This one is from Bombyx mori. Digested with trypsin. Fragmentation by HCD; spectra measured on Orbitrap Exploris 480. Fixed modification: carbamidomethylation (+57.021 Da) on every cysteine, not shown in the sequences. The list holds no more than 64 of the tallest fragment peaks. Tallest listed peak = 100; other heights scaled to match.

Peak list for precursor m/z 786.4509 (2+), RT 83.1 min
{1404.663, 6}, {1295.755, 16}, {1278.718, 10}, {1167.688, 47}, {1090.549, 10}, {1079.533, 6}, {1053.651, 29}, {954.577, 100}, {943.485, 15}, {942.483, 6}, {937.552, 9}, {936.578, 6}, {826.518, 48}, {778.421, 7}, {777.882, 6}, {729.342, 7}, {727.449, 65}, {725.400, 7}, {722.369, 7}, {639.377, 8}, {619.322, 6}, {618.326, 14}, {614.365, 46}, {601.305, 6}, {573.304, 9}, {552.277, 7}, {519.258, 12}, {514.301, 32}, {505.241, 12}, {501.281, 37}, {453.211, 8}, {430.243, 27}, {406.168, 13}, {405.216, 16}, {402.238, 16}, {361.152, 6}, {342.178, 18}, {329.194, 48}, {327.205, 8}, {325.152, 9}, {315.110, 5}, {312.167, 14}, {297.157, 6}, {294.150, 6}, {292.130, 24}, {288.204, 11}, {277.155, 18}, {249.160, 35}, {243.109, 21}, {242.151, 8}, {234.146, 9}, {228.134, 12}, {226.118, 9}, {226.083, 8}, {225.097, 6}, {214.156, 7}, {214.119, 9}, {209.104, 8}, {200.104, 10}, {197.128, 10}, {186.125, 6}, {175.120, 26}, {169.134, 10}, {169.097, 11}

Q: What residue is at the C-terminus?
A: Arginine, i.e. R.

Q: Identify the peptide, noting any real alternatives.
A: IYQNVQVIIATPGR, 99%

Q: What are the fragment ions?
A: 954.577 -> y9, 727.449 -> y7, 329.194 -> y3, 826.518 -> y8, 1167.688 -> y11, 614.365 -> y6, 501.281 -> y5, 249.160 -> a2, 1053.651 -> y10, 430.243 -> y4, 175.120 -> y1, 292.130 -> int(YQ), 243.109 -> int(QN), 277.155 -> b2, 342.178 -> int(QNV), 405.216 -> b3, 1295.755 -> y12, 618.326 -> b5, 312.167 -> y3-NH3, 519.258 -> b4, 228.134 -> int(VQ), 505.241 -> int(YQNV), 1278.718 -> y12-NH3, 937.552 -> y9-NH3, 214.119 -> int(NV), 327.205 -> int(VQV), 639.377 -> y12-H2O++, 186.125 -> int(NV-CO), 601.305 -> b5-NH3

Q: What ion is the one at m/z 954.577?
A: The annotation at m/z 954.577 is y9, which stands for the last 9 residues (QVIIATPGR), charge 1+.